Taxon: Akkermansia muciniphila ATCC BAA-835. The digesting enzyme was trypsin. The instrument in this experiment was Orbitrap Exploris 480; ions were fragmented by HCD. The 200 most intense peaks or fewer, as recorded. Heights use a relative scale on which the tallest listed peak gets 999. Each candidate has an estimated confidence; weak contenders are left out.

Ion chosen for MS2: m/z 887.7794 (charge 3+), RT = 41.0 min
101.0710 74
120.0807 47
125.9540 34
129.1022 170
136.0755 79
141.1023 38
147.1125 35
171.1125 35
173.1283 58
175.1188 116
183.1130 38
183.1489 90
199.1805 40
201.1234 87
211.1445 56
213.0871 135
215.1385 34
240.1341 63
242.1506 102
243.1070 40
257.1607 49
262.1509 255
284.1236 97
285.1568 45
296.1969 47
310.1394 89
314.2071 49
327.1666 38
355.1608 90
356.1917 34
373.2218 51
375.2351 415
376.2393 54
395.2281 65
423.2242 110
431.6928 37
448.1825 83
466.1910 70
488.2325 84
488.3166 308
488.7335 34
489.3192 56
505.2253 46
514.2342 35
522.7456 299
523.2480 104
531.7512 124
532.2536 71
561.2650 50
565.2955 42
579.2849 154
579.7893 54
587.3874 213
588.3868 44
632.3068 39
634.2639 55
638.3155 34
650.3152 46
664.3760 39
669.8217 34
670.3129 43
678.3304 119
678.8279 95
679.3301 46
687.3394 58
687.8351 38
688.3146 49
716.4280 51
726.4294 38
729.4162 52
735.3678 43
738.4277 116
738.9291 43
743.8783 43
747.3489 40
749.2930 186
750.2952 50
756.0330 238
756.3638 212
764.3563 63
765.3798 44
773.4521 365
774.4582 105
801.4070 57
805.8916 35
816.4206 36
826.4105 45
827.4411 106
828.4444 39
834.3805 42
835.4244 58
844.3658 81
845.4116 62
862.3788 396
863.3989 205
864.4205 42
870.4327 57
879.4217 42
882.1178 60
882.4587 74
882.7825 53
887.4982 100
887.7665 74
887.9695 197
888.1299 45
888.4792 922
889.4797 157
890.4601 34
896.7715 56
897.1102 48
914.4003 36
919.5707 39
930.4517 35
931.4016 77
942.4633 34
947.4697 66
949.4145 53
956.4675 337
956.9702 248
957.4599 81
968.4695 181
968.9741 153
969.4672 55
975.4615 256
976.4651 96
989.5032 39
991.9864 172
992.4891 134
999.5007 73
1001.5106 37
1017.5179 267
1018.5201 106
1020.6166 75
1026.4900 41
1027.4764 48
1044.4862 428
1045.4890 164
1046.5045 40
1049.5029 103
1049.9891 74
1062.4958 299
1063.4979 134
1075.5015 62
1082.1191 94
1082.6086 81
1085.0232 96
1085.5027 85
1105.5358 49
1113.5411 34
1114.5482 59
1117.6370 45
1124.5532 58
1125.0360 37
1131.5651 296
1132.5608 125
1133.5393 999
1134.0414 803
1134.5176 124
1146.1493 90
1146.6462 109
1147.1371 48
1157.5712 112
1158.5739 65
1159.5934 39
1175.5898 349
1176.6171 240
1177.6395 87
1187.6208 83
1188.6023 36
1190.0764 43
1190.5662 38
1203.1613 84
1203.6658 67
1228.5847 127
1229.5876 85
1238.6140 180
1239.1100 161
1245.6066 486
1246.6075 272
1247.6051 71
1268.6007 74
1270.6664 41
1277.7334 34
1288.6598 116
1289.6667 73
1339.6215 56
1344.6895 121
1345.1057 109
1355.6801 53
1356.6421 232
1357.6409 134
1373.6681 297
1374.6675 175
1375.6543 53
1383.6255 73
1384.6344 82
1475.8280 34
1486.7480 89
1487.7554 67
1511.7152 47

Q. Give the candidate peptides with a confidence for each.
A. SSSKDEDILSLLQNNEDGEVILSR
Probability: 99%

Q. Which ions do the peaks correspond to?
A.
101.0710,immonium Q
173.1283,internal-LS-CO
175.1188,y1
183.1130,internal-LS-H2O
201.1234,internal-LS
242.1506,internal-LQ
243.1070,internal-QN
262.1509,y2
296.1969,internal-ILS-H2O
314.2071,internal-ILS
356.1917,internal-LQN
375.2351,y3
376.2393,y3 isotope
431.6928,b8^2
488.2325,b9^2
488.3166,y4
488.7335,b9^2 isotope
489.3192,y4 isotope
505.2253,b5
522.7456,b10-H2O^2
523.2480,b10-H2O^2 isotope
531.7512,b10^2
532.2536,b10^2 isotope
579.2849,b11-H2O^2
579.7893,b11-H2O^2 isotope
587.3874,y5
588.3868,y5 isotope
634.2639,b6
678.3304,y12-H2O^2
678.8279,y12-H2O^2 isotope
679.3301,y12-H2O^2 2nd isotope
687.3394,y12^2
687.8351,y12^2 isotope
716.4280,y6
735.3678,y13-NH3^2
743.8783,y13^2
749.2930,b7
750.2952,b7 isotope
773.4521,y7
774.4582,y7 isotope
834.3805,a8
835.4244,y15-NH3^2
844.3658,b8-H2O
862.3788,b8
947.4697,a9
975.4615,b9
976.4651,b9 isotope
1017.5179,y9
1018.5201,y9 isotope
1044.4862,b10-H2O
1045.4890,b10-H2O isotope
1062.4958,b10
1063.4979,b10 isotope
1131.5651,y10
1132.5608,y10 isotope
1157.5712,b11-H2O
1158.5739,b11-H2O isotope
1228.5847,y11-NH3
1229.5876,y11-NH3 isotope
1245.6066,y11
1246.6075,y11 isotope
1247.6051,y11 2nd isotope
1288.6598,b12
1289.6667,b12 isotope
1356.6421,y12-NH3
1357.6409,y12-NH3 isotope
1373.6681,y12
1374.6675,y12 isotope
1486.7480,y13
1487.7554,y13 isotope
Another precursor seems to contribute: SGSYALAGGVPDPLPADAPGFVKDYYDYYKTPR [z=4] - y3 373.2218, b5 466.1910, b7 650.3152, y5 664.3760, b9 764.3563, y6 827.4411, y7 942.4633, b12 1075.5015, y8 1105.5358, y9 1268.6007, y10 1383.6255, y11 1511.7152